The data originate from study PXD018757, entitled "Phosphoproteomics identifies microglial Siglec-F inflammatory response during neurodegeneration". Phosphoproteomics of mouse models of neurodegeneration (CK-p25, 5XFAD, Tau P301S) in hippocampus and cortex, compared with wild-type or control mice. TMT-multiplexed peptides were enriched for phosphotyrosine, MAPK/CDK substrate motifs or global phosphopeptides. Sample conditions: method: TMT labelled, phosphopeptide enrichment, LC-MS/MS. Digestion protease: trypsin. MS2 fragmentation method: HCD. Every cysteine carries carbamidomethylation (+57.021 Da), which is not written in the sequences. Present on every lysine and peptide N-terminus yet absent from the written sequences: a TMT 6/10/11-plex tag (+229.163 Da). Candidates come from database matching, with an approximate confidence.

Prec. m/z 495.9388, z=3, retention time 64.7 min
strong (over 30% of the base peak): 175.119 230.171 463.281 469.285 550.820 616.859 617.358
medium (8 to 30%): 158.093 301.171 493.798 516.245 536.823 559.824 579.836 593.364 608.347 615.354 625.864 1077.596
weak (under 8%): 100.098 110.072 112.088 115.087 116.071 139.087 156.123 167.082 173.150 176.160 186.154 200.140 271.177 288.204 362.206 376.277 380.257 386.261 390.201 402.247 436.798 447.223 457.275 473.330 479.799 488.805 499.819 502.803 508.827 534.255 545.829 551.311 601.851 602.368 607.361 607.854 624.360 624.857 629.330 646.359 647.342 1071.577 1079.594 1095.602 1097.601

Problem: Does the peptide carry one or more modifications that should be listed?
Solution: Affirmative: phosphorylation on S3.

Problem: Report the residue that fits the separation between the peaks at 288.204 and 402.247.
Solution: The observed gap, 114.043, agrees with the residue mass of asparagine (N), 114.043.

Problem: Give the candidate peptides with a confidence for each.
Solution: CGS(ph)LKNIR (high, 99%)

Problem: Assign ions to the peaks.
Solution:
175.119  y1+
288.204  y2+
402.247  y3+
380.257  y4++
436.798  y5++
390.201  b1+
447.223  b2+
158.093  y1-NH3+
271.177  y2-NH3+
1079.594  y7-NH3+
499.819  y7-H3PO4++
516.245  b3-H3PO4+
629.330  b4-H3PO4+
493.798  b5-H3PO4++
550.820  b6-H3PO4++
607.361  b7-H3PO4++
647.342  b7-H2O++
362.206  a1+
463.281  p-H3PO4+++
112.088  R-NH3 immonium
230.171  intact tag

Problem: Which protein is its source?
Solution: Microtubule-associated protein 2 (Map2, P20357), residues 1709 to 1716.

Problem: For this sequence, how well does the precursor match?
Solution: Theoretical m/z 495.9386; mass error +0.4 ppm.

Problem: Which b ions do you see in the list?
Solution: b1 and b2.